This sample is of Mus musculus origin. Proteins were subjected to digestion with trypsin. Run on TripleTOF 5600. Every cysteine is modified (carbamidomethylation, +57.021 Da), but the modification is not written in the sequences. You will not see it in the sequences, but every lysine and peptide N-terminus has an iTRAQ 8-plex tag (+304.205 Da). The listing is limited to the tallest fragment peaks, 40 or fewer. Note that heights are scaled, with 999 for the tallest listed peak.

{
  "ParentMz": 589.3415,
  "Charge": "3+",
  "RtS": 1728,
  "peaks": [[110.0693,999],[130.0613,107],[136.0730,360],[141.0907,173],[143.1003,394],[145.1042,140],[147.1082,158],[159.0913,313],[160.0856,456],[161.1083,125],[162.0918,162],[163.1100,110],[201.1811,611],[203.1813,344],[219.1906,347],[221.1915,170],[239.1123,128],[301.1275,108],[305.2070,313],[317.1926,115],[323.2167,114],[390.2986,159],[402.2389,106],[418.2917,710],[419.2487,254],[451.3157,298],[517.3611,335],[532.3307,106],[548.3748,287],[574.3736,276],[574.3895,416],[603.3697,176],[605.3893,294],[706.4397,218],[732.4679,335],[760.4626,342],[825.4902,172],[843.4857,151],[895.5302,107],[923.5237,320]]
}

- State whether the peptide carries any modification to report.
  The answer is no.

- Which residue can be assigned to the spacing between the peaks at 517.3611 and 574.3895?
  Between the peaks lies a gap of 57.0284, matching glycine (G), for which the residue mass is 57.0215.

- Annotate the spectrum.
  110.0693 = H immonium | 418.2917 = b1 | 574.3895 = b3 | 136.0730 = Y immonium | 760.4626 = b4 | 517.3611 = b2 | 732.4679 = a4 | 923.5237 = b5 | 159.0913 = W immonium | 451.3157 = y1 | 605.3893 = y3 | 548.3748 = y2 | 706.4397 = y4 | 825.4902 = y5-H2O | 390.2986 = a1 | 843.4857 = y5 | 239.1123 = internal-HT | 301.1275 = internal-YH | 895.5302 = a5

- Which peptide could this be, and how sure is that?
  IVGWYHTGPK
ID confidence: 99%
Also possible: none

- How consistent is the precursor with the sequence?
  The theoretical value, m/z 589.3452, yields a relative error of -6.2 ppm.

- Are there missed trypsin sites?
  Zero missed sites.

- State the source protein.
  26S proteasome non-ATPase regulatory subunit 7 (Psmd7, P26516), residues 91 to 100.

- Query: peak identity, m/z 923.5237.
  At m/z 923.5237 the ion is b5, which denotes the first 5 residues (IVGWY), charge 1+.